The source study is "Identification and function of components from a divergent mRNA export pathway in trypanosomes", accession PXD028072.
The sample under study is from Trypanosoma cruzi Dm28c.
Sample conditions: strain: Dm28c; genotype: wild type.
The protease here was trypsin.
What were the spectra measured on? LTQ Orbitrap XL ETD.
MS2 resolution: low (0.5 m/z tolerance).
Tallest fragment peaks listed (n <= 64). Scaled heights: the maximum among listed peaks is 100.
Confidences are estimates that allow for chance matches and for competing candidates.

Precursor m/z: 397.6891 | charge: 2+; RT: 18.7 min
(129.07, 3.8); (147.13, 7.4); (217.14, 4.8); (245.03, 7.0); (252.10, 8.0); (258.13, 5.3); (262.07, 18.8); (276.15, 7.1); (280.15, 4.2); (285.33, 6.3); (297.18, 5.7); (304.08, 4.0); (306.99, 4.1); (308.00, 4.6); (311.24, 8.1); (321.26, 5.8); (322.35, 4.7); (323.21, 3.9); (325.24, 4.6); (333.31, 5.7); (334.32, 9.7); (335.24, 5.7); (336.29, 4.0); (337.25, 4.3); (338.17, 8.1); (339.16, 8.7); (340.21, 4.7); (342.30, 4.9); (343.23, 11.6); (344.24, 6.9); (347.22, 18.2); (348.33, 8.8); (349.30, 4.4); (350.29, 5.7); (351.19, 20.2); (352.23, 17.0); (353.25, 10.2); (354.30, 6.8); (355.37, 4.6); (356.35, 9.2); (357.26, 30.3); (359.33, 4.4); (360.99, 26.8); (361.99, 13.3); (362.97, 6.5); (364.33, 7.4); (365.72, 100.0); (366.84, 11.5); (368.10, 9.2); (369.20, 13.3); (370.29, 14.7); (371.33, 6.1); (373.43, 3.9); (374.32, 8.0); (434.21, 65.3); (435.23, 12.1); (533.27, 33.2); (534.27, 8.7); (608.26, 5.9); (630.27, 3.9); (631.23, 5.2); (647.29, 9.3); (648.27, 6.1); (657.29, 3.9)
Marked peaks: y1 +K 147.13; y2 +E 276.15; y3 +A 347.22; y4 +S 434.21; y5 +V 533.27; y6 +N 647.29; b2 +M[Oxidation]N 262.07; b3 +V 360.99; b6 +SAE 648.27; y1-H2O 129.07; b2-NH3 245.03; b6-NH3 631.23; y4 isotope 435.23; y5 isotope 534.27
Possible sequences:
1) M[Oxidation]NVSAEK [99%]
Modifications: oxidation on M1 | Chemical formula: C31H55N9O13S | Calculated mass: 793.3640 Da | Precursor mass error: -0.4 ppm | Protein: pyruvate, phosphate dikinase (TCDM_00696, V5BBD4) | Measured neutral mass: 793.364 Da